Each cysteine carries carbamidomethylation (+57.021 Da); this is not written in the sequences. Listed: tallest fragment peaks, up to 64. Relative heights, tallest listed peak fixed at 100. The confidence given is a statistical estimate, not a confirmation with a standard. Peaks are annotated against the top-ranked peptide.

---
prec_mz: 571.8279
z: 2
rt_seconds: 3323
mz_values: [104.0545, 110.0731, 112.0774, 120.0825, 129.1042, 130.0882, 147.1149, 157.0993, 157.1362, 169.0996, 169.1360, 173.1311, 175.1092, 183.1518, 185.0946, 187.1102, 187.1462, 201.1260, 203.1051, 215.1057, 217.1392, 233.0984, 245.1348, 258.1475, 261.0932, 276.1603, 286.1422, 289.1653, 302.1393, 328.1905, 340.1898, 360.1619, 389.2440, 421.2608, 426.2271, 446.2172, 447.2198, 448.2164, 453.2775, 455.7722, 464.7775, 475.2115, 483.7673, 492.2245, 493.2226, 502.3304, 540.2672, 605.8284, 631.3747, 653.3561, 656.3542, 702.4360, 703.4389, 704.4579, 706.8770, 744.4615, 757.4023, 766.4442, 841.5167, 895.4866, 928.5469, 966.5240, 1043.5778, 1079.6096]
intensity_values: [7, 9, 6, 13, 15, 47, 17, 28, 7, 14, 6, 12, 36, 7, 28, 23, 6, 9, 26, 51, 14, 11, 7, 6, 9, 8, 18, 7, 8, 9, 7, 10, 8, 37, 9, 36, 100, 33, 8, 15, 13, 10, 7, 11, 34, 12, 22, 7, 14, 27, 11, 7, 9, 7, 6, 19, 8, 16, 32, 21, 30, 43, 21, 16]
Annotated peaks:
y1+	147.1149
y2+	276.1603
y3+	389.2440
y4+	502.3304
y5+	631.3747
y6+	744.4615
y7+	841.5167
y7++	421.2608
y8+	928.5469
y8++	464.7775
y9+	1043.5778
b2+	215.1057
b3+	302.1393
y1-H2O+	129.1042
y1-NH3+	130.0882
y2-H2O+	258.1475
y8-H2O++	455.7722
a2+	187.1102
int(PLE)	340.1898
int(PLEL)	453.2775
Putative peptide: VDSPLELIEK, firm, 99%
Modified residues: none; Mass error: +15.9 ppm; Matched intensity: 35%; Bond coverage: 9 of 9; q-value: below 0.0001; Measured neutral mass: 1141.641 Da; Stretches of unproven order: none
Further peaks fit a co-eluting peptide: TTTTTMIAEILNHNR (3+), giving b2+ 203.1051, y2+ 289.1653, y3+ 426.2271, y4+ 540.2672, y5+ 653.3561, y6+ 766.4442, y7+ 895.4866, y8+ 966.5240, y9+ 1079.6096

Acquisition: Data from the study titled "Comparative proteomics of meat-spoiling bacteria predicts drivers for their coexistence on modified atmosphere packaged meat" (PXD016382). Recorded for this sample: material: bacterial cells; medium: meat simulation medium; time: exponential growth phase. Protein digestion was performed with trypsin. Fragmentation: HCD; instrument: Q Exactive HF-X.